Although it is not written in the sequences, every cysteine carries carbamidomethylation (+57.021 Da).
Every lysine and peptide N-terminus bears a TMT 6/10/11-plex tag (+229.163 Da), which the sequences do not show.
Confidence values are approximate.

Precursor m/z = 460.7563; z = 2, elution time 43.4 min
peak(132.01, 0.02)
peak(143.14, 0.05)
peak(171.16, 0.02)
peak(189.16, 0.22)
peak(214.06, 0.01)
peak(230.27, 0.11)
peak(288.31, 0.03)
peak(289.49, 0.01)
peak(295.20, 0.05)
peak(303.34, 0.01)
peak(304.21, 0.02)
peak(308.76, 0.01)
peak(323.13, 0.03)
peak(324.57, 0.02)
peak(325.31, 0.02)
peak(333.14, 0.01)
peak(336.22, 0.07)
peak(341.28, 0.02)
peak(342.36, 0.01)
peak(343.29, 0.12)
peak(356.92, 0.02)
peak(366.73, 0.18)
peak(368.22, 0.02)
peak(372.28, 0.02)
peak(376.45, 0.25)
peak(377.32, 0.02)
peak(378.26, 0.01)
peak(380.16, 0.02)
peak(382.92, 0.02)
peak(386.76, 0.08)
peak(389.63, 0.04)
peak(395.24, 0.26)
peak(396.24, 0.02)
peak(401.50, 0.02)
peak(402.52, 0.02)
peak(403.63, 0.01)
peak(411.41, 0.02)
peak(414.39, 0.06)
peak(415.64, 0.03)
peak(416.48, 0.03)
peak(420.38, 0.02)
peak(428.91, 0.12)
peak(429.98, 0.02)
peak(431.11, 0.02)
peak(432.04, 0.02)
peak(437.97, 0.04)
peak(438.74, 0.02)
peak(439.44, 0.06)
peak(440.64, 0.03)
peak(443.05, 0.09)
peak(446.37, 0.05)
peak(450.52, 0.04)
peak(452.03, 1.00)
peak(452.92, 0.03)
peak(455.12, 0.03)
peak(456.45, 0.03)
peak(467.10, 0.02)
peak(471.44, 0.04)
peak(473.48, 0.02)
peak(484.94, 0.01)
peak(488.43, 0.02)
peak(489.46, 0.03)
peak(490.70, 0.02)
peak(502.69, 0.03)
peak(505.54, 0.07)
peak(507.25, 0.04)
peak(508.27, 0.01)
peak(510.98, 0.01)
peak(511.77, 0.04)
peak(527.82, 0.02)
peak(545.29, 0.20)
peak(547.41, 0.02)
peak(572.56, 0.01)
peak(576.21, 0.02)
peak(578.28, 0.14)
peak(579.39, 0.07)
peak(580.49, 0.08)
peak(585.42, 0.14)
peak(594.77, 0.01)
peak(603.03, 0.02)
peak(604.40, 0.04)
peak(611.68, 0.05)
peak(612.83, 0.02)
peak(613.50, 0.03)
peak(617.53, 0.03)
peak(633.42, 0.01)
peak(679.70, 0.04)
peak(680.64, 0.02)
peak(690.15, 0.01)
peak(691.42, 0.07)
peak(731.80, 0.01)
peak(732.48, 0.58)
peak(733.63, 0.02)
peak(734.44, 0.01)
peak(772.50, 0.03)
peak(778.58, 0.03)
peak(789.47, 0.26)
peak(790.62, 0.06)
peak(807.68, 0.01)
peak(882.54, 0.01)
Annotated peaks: {"189.16": "y2", "336.22": "y3", "507.25": "y5", "578.28": "y6", "343.29": "b1", "414.39": "b2", "471.44": "b3", "585.42": "b4", "732.48": "b5", "789.47": "b6", "772.50": "b6-17", "452.03": "prec-18^2+", "508.27": "y5 13C", "579.39": "y6 13C", "733.63": "b5 13C", "790.62": "b6 13C"}
Assignment: IAGNM(ox)GL [confident]
Chemical formula: C36[13C]4H70N9[15N]O12S | Calculated mass: 919.5000 Da | Mass error: -2.1 ppm | Matched intensity: 47% | Cleavages seen: 6 of 6 | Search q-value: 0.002 | Measured neutral mass: 919.498 Da

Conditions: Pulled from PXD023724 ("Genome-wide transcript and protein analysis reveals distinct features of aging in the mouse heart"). Origin (species): Mus musculus. Recorded for this sample: strain: Diversity Outbred; material: heart; mixed in run: 10 mice of ages 6, 12 and 18 months, both sexes. Proteins were proteolysed with trypsin. Spectra were recorded on Orbitrap Fusion using CID fragmentation. Expect fragment mass errors of up to 0.5 m/z.